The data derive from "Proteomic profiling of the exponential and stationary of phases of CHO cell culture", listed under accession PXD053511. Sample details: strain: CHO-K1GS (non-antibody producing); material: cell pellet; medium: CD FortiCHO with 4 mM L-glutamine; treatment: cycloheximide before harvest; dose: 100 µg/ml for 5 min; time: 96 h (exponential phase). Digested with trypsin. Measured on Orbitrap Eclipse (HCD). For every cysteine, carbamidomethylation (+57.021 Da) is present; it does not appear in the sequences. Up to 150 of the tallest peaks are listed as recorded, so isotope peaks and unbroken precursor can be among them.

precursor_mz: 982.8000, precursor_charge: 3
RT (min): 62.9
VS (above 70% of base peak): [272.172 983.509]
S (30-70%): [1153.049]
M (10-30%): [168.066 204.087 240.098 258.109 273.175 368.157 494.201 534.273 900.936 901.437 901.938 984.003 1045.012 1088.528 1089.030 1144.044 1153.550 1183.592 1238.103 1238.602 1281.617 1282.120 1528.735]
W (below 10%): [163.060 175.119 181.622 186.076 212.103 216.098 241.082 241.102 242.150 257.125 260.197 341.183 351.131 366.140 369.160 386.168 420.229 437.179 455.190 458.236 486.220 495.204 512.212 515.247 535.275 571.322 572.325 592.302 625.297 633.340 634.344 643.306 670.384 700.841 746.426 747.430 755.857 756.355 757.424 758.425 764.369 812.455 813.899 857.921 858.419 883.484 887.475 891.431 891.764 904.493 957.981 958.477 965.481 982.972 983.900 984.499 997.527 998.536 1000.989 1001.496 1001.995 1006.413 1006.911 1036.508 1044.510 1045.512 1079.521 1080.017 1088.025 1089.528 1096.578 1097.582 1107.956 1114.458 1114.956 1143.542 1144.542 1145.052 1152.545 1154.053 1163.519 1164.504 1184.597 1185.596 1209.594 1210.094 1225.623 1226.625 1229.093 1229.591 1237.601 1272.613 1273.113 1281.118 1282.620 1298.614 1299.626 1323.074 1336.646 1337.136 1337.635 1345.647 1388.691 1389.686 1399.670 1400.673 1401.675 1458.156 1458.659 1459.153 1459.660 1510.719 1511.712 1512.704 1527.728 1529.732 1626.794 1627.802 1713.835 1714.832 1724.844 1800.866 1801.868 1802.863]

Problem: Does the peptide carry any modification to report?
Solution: No, nothing to report.

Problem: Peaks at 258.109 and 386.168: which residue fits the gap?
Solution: A gap of 128.059 fits glutamine (Q), residue mass 128.059.

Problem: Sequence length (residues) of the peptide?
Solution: It contains 27 residues.

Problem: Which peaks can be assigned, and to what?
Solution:
b2-H2O 240.098
b2-NH3 241.082
b2-H2O iso1 241.102
b2 258.109
y2 260.197
b3-H2O 368.157
b3-H2O iso1 369.160
b3 386.168
y3 420.229
b4-H2O 455.190
b5-H2O 512.212
y4 534.273
y4 iso1 535.275
y10 2+ 592.302
b6-H2O 625.297
y5 633.340
y5 iso1 634.344
b6 643.306
y6 746.426
y6 iso1 747.430
y13-NH3 2+ 755.857
y13-NH3 2+ iso1 756.355
y13 2+ 764.369
y14 2+ 813.899
y7 883.484
y16 2+ 900.936
y16 2+ iso1 901.437
y16 2+ iso2 901.938
y8 997.527
y8 iso1 998.536
y18 2+ 1000.989
y18 2+ iso1 1001.496
y18 2+ iso2 1001.995
y19 2+ 1044.510
y19 2+ iso1 1045.012
y19 2+ iso2 1045.512
y20-NH3 2+ 1079.521
y20-NH3 2+ iso1 1080.017
y20 2+ 1088.025
y21-H2O 2+ 1143.542
y21 2+ 1152.545
y10 1183.592
y10 iso1 1184.597
y10 iso2 1185.596
y23-NH3 2+ 1229.093
y23-NH3 2+ iso1 1229.591
y23 2+ 1237.601
y24-NH3 2+ 1272.613
y24-NH3 2+ iso1 1273.113
y24 2+ 1281.118
y11 1298.614
y11 iso1 1299.626
y12 1399.670
y26-NH3 2+ 1400.673
y13 1527.728
y13 iso1 1528.735
y13 iso2 1529.732
y14 1626.794
y14 iso1 1627.802
y15 1713.835
y15 iso1 1714.832
y16 1800.866
y16 iso1 1801.868
y16 iso2 1802.863

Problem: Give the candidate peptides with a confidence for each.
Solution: EQQSGIESSSISSVQTDGENHLVNCLK - confident, 99%

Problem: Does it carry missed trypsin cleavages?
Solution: It has none.

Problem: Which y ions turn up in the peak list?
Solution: y2, y3, y4, y5, y6, y7, y8, y10, y11, y12, y13, y14, y15, y16, y18, y19, y20, y21, y23 and y24.

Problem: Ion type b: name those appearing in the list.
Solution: b2, b3 and b6.

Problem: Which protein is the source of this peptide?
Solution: Protein SCAF11-like protein (H671_2g5574, A0A061IFK5), residues 684 to 710 (not unique: other genes encoding it, 1).